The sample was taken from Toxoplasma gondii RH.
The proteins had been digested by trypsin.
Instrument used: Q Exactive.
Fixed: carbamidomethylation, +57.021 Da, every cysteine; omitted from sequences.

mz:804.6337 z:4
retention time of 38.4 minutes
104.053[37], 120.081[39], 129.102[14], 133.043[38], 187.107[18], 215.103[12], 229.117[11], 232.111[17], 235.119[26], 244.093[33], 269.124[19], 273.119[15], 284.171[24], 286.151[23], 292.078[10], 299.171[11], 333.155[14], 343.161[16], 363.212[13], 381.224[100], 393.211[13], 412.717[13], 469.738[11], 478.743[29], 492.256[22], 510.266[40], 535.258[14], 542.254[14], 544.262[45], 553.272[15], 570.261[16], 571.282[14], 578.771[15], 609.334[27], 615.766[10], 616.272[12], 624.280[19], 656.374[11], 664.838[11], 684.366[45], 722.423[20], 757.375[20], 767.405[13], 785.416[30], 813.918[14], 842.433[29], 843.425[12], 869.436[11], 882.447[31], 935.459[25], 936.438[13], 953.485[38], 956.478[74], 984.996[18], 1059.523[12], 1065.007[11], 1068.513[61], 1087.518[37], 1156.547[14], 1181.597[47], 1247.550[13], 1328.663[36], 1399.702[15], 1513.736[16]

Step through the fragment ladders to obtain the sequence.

Since the precursor at m/z 804.6337 has charge 4+, its neutral mass is 3214.506 Da.

y series from the C-terminal end, starting value H2O + H+ (19.018):
y2 284.171: +265.153 = a gap, perhaps H + K
y3 381.224: +97.053 = P
y4 510.266: +129.042 = E
y5 609.334: +99.068 = V
y6 722.423: +113.089 = L/I
y7 882.447: +160.024 = C(+57.02)
y8 953.485: +71.038 = A
y9 1068.513: +115.028 = D
y10 1181.597: +113.084 = L/I
y11 1328.663: +147.066 = F
y12 1399.702: +71.039 = A
y13 1513.736: +114.034 = N
Spacing between the final y ion and MH+: 1701.78 = a gap of unknown composition

b ladder, starting at 1.007 for a proton, read from the N-terminus:
b2 286.151: +285.144 = a gap, perhaps E + R, or V + W
b(n) 571.282: +285.131 = a gap, perhaps E + R, or V + W
b(n) 684.366: +113.084 = L/I
b(n) 785.416: +101.050 = T
b(n) 842.433: +57.017 = G
b(n) 956.478: +114.045 = N
b(n) 1087.518: +131.040 = M
b(n) 1247.550: +160.032 = C(+57.02)

The complement of y 1513.736 lies 455.23 from b 1247.550: a gap of unknown composition

These singly charged ions give only part of the sequence: <285.144><285.131>LTGNMC<455.23>NAFLDACLVEP<265.153>. L stands for leucine or isoleucine, which have the same mass.

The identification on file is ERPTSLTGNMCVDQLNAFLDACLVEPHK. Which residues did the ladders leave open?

ER accounts for the 285.144 gap (calc. 285.144).
PTS accounts for the 285.131 gap (calc. 285.132).
VDQL accounts for the 455.23 gap (calc. 455.238).
HK accounts for the 265.153 gap (calc. 265.154).
Total: 3214.521 Da calculated, 3214.506 Da from the precursor.

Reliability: 98%
Explained peaks:
ion	m/z
immonium M	104.053
immonium F	120.081
y(1)-H2O	129.102
immonium C(cam)	133.043
internal-VD-CO	187.107
internal-VD	215.103
internal-LD	229.117
internal-PH	235.119
internal-DQ	244.093
b(2)-NH3	269.124
internal-TGN	273.119
y(2)	284.171
b(2)	286.151
internal-MC	292.078
internal-LNA	299.171
internal-NAF	333.155
internal-VDQ	343.161
y(3)-H2O	363.212
y(3)	381.224
b(7)++	393.211
b(8)-H2O++	412.717
b(9)-H2O++	469.738
b(9)++	478.743
y(4)-H2O	492.256
y(4)	510.266
b(10)-H2O++	535.258
b(10)++	544.262
b(5)-H2O	553.272
b(5)	571.282
y(5)	609.334
b(11)-NH3++	615.766
b(11)-NH3++ M+1	616.272
b(11)++	624.280
a(6)	656.374
y(11)++	664.838
b(6)	684.366
y(6)	722.423
y(13)++	757.375
b(7)-H2O	767.405
b(7)	785.416
y(14)++	813.918
b(8)	842.433
y(15)-NH3++	869.436
y(7)	882.447
y(16)++	935.459
y(8)	953.485
b(9)	956.478
y(17)++	984.996
a(10)	1059.523
y(18)++	1065.007
y(9)	1068.513
b(10)	1087.518
y(10)	1181.597
b(11)	1247.550
y(11)	1328.663
y(12)	1399.702
y(13)	1513.736